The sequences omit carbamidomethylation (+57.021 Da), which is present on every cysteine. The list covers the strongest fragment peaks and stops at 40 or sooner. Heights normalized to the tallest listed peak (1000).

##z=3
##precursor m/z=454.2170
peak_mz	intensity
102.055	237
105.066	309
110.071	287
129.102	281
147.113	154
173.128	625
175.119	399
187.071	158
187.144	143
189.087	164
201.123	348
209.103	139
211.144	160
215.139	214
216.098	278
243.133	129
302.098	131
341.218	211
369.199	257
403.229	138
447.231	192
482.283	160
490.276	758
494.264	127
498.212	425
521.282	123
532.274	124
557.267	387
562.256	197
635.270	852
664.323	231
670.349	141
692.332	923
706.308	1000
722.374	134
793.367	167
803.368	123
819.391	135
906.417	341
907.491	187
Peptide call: RVDEGLEDGSQR 0.80
Measured neutral mass: 1359.629 Da
Fragment annotation: 102.055 (immonium E), 175.119 (y1), 447.231 (y4), 557.267 (b5), 562.256 (y5), 670.349 (b6)

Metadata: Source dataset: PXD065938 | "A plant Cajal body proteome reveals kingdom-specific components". Biological source: Nicotiana benthamiana. Experimental condition: material: leaf nuclear fractions and isolated Cajal bodies; extract: fluorescence-activated sorted nuclei and particles, crosslink reversed; method: label-free, Orbitrap Exploris 480, top20 HCD; pooled peak list. Digestion of the proteins employed trypsin. These are deconvoluted peaks, so an ion of higher charge, the precursor included, can appear at its 1+ m/z.